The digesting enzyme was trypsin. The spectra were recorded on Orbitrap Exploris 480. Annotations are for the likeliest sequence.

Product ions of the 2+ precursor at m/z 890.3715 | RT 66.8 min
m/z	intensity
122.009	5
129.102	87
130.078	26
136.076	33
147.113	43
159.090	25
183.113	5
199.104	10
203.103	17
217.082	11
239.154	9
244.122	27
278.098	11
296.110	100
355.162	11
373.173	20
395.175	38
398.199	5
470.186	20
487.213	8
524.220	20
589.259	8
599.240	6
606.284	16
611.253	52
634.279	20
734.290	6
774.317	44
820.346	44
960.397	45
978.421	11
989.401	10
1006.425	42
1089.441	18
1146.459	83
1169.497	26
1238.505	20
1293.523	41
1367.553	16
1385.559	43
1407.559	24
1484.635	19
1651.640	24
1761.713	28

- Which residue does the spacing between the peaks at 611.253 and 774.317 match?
  The gap equals 163.064 and corresponds to tyrosine (Y), which has a residue mass of 163.063.

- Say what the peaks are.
  129.102 = y1-H2O, 136.076 = Imm-Y, 147.113 = y1, 159.090 = Imm-W, 217.082 = internal SE, 278.098 = y2-H2O, 296.110 = y2, 355.162 = b3-H2O, 373.173 = b3, 395.175 = y3, 470.186 = b4-NH3, 487.213 = b4, 524.220 = y4, 606.284 = a5, 611.253 = y5, 634.279 = b5, 774.317 = y6, 820.346 = b7, 960.397 = y7, 989.401 = b8-NH3, 1006.425 = b8, 1089.441 = y8, 1146.459 = y9, 1169.497 = b9, 1238.505 = b10-H2O, 1293.523 = y10, 1367.553 = b11-H2O, 1385.559 = b11, 1407.559 = y11, 1484.635 = b12, 1651.640 = y13

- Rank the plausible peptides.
  KDENFGEWYSEVC(+45.99)K
Confidence: 0.99